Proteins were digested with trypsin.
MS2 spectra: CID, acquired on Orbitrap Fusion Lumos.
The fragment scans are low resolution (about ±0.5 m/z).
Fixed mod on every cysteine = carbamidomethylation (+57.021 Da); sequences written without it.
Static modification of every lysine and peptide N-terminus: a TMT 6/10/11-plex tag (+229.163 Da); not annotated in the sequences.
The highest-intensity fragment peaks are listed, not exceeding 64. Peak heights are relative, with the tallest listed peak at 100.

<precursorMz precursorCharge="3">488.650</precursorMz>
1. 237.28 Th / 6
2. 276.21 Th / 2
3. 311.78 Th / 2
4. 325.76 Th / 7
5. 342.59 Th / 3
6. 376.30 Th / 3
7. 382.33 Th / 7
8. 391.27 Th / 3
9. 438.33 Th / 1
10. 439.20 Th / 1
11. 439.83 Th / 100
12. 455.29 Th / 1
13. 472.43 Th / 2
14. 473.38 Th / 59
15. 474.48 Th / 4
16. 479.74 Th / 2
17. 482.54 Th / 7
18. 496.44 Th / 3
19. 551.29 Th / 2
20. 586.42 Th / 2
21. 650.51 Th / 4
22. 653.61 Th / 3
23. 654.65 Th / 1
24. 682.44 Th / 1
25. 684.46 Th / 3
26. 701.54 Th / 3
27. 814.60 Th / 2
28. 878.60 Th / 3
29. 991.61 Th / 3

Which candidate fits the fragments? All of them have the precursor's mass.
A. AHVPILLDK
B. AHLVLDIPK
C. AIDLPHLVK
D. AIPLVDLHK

B - AHLVLDIPK.

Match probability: 0.99
Labelled peaks: 376.30 y1, 473.38 y2, 237.28 y2²⁺, 586.42 y3, 701.54 y4, 814.60 y5, 438.33 b2, 650.51 b4, 325.76 b4²⁺, 382.33 b5²⁺, 878.60 b6, 439.83 b6²⁺, 991.61 b7, 496.44 b7²⁺, 684.46 y4-NH3, 474.48 y2+i